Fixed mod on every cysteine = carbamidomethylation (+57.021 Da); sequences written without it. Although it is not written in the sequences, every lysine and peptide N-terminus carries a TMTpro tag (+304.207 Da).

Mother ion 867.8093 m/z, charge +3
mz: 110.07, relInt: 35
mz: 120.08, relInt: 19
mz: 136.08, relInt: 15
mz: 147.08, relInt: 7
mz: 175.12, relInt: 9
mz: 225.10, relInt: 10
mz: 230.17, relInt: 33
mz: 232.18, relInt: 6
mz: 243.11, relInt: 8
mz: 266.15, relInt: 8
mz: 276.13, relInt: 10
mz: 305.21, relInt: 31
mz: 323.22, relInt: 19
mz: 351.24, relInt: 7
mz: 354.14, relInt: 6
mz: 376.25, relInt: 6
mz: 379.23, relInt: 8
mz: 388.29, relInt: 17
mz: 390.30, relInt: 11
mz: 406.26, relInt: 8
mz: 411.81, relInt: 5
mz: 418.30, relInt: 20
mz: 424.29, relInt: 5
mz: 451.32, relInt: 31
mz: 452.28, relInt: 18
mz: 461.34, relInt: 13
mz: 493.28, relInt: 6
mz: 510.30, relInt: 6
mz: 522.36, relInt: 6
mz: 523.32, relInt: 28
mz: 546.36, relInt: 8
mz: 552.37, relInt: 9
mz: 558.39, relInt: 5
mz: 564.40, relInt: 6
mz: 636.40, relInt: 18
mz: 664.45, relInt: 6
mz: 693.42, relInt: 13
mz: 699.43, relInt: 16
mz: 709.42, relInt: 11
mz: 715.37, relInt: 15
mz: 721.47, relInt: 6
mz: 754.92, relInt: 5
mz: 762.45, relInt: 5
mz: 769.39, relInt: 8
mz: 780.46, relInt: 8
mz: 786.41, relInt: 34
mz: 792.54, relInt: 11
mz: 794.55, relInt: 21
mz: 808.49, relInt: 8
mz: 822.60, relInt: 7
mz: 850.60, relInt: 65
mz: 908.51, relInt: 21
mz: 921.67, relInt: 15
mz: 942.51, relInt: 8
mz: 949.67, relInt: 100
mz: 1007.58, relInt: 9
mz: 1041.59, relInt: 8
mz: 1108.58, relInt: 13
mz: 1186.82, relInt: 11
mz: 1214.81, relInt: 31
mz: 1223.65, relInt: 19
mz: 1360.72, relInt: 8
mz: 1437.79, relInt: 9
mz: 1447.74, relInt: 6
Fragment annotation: immonium H at 110.07; immonium F at 120.08; cleaved tag at 305.21; int. SEH at 354.14; a1 at 424.29; y1 at 451.32; b1 at 452.28; b2 at 523.32; y2 at 552.37; b3 at 636.40; b4 at 693.42; y3 at 699.43; b11-H2O^2 at 715.37; b5-H2O at 762.45; b5 at 780.46; b6 at 908.51; y5 at 942.51; b7 at 1007.58; y6 at 1041.59; b9 at 1223.65; b10 at 1360.72; b11 at 1447.74
Call: FAIGSQVSEHSIVQDFTK - 99%
Modified residues: only the fixed ones; Precursor error: -1.3 ppm; Intensity explained: 35%; Backbone bonds with an ion: 15 of 17; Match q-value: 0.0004; From protein: DNA replication licensing factor MCM5 (Mcm5, P49718); Species: Mus musculus; Observed mass: 2600.406 Da

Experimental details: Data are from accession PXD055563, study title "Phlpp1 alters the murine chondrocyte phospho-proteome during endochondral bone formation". Organism of origin: Mus musculus. Experimental condition: material: chondrocytes; extract: total protein (unenriched); fraction: 10. Protease for the digest: trypsin. MS used: Orbitrap Fusion Lumos.